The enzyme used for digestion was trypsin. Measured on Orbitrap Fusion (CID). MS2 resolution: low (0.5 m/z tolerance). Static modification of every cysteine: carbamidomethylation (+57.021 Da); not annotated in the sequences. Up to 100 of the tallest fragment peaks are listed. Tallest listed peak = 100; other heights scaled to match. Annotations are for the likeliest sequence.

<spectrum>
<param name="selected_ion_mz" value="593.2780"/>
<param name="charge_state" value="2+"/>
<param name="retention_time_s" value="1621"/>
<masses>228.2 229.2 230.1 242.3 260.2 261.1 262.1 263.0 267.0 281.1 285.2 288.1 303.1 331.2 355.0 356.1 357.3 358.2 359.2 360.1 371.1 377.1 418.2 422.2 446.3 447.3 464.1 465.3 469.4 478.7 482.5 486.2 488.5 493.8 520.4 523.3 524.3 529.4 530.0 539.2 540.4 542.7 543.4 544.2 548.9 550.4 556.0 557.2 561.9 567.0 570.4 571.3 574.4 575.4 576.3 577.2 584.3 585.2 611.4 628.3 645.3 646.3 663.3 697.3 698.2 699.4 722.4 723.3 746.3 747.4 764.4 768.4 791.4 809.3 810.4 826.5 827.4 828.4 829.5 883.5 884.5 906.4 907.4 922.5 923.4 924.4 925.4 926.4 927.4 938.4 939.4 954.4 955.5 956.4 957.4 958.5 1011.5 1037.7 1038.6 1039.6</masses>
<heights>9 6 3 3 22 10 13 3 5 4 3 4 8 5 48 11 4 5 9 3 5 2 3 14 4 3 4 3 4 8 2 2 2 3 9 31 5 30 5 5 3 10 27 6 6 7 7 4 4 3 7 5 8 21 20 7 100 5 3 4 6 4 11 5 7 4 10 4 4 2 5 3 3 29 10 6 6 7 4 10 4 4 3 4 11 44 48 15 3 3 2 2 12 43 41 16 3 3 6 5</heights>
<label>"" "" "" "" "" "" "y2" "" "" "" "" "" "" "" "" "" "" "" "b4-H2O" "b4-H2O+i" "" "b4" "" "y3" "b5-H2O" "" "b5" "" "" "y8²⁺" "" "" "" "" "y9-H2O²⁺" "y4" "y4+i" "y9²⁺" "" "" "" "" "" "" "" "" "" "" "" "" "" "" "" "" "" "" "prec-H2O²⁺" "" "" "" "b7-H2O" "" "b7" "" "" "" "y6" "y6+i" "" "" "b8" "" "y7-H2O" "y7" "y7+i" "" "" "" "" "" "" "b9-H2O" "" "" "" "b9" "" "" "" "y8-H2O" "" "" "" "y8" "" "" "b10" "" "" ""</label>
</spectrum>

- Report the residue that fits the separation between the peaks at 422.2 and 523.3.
  Measured gap 101.1 versus residue mass 101.0: a match to threonine (T).

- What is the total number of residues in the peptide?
  A total of 11 residues.

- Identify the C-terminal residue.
  It is arginine (R).

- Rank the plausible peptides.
  GATFSQATCSR [0.99]

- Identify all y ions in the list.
  y2, y3, y4, y6, y7, y8 and y9.